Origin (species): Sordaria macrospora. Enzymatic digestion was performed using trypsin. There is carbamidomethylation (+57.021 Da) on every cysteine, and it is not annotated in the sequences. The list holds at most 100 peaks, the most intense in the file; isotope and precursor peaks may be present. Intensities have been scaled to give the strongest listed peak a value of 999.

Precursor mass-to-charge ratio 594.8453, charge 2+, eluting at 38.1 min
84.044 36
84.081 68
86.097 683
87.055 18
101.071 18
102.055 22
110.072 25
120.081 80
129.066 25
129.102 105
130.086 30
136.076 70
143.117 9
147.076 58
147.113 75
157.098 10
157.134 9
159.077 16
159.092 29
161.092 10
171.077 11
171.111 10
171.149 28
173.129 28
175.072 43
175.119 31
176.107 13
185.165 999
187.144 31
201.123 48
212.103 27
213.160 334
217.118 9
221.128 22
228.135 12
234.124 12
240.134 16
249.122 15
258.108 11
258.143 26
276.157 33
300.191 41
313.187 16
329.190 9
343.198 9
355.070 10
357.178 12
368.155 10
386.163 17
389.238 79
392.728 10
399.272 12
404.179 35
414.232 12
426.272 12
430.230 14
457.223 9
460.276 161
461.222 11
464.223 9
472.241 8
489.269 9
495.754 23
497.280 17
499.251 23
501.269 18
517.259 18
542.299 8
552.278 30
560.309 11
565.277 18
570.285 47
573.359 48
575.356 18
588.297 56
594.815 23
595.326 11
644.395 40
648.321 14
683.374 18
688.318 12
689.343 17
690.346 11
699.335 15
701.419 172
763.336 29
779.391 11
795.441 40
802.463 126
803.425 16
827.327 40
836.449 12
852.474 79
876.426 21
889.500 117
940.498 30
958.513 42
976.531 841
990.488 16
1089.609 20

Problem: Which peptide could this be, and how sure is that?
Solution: VISSTGAIALEK, near certain, 99%

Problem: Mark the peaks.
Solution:
147.113	y1
276.157	y2
389.238	y3
460.276	y4
573.359	y5
644.395	y6
701.419	y7
802.463	y8
889.500	y9
976.531	y10
1089.609	y11
213.160	b2
300.191	b3
129.102	y1-H2O
130.086	y1-NH3
258.143	y2-H2O
392.728	y8-H2O 2+
958.513	y10-H2O
185.165	a2
101.071	GA-CO internal
129.066	GA internal
147.076	SS-CO internal
159.077	TG internal
173.129	IS-CO internal
175.072	SS internal
201.123	IS internal
313.187	GAIA internal
343.198	TGAI internal
84.044	Imm-E-H2O
84.081	Imm-K-NH3
86.097	Imm-L/I
102.055	Imm-E

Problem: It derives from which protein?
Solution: Dihydrolipoyl dehydrogenase (SMACR_08297, A0A8S8ZJB7), residues 197 to 208.

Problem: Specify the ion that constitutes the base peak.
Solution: The annotation at m/z 185.165 is a2, which stands for the first 2 residues (VI), charge 1+, minus CO.